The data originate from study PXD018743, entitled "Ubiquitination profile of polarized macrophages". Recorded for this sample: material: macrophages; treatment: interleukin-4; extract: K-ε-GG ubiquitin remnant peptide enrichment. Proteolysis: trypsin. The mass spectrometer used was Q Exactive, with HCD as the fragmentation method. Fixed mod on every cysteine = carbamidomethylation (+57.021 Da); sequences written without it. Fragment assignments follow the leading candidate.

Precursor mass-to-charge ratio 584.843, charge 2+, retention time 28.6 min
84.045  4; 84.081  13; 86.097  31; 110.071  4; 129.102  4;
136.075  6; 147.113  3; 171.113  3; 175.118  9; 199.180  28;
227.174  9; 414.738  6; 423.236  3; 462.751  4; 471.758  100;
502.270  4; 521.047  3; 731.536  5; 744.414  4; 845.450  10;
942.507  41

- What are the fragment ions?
  * 175.118 = y1
* 502.270 = y4
* 744.414 = y5
* 845.450 = y6
* 423.236 = y6(2+)
* 942.507 = y7
* 471.758 = y7(2+)
* 227.174 = b2
* 462.751 = y7-H2O(2+)
* 199.180 = a2
* 86.097 = imm(L/I)

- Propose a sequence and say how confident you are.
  {"LLPTK[GG]NNVR": 0.99}